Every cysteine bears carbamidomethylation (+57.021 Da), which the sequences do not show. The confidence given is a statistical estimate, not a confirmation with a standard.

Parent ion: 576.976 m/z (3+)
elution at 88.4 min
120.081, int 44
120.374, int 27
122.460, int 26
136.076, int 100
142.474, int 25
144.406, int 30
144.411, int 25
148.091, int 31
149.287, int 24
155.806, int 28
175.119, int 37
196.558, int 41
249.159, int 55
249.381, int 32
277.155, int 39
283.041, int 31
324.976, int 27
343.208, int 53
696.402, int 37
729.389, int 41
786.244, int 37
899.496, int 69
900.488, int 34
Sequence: IYIMATHGLLSADAPR
Estimated confidence: strong
Also possible: none in contention
Mods: none; Theoretical neutral mass: 1727.9029 Da; Explained intensity: 44%; Bonds covered: 5 of 15; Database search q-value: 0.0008; Protein match: Phosphoribosyl pyrophosphate synthetase associated protein 1 (PRPSAP1, A0A671YLQ3); Protein's organism: Sparus aurata; Stretches of unproven order: I1-Y2, I3-H7, G8-L9, L10-D13, A14-P15
Fragment assignments: 175.12 y1 | 343.21 y3 | 729.39 y7 | 899.50 y9 | 277.16 b2 | 249.16 a2 | 136.08 immonium Y

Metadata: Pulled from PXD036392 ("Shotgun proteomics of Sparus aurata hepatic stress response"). The sample was taken from Sparus aurata. Sample details: material: liver; trial: overcrowding; time: 54 days. Peptides were produced with trypsin as the protease. The data come from Q Exactive.